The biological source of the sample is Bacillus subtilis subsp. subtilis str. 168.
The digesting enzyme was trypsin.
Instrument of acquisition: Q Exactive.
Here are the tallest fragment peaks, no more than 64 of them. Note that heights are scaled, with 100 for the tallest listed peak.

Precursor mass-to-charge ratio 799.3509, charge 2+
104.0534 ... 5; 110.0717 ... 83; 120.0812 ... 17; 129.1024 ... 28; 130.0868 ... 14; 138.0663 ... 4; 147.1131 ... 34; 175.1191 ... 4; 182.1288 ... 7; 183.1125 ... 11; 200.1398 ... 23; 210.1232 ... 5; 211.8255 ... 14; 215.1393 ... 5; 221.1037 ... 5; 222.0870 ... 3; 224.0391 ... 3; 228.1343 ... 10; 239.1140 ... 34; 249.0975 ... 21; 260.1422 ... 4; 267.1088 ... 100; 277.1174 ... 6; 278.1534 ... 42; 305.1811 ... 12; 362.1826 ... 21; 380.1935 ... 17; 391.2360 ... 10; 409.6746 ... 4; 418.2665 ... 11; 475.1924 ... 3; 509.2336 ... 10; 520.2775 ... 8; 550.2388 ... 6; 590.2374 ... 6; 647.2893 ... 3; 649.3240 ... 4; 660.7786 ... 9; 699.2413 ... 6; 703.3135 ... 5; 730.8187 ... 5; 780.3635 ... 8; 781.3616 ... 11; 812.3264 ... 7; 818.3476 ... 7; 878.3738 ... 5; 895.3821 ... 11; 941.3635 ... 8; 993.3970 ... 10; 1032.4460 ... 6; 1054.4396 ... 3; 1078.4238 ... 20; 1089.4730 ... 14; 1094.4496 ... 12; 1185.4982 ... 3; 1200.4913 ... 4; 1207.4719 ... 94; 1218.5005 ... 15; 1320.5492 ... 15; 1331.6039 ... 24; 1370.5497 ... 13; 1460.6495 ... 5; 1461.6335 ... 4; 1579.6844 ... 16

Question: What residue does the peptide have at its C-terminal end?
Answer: Lysine (K).

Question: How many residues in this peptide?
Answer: The peptide is 13 residues long.

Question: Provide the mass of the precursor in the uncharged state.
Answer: M = (m/z − 1.00728) × 2 = 1596.687 Da.

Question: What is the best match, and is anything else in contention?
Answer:
1) HEIEGHDMEEIMK - 99%

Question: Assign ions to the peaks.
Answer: 147.1131 y1, 278.1534 y2, 391.2360 y3, 520.2775 y4, 649.3240 y5, 780.3635 y6, 895.3821 y7, 1032.4460 y8, 1089.4730 y9, 1218.5005 y10, 1331.6039 y11, 1460.6495 y12, 730.8187 y12++, 267.1088 b2, 380.1935 b3, 509.2336 b4, 703.3135 b6, 818.3476 b7, 409.6746 b7++, 475.1924 b8++, 1078.4238 b9, 1207.4719 b10, 1320.5492 b11, 660.7786 b11++, 129.1024 y1-H2O, 130.0868 y1-NH3, 260.1422 y2-H2O, 878.3738 y7-NH3, 1200.4913 y10-H2O, 249.0975 b2-H2O, 362.1826 b3-H2O, 239.1140 a2, 104.0534 imm(M), 110.0717 imm(H)

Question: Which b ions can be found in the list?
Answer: b2, b3, b4, b6, b7, b8, b9, b10 and b11.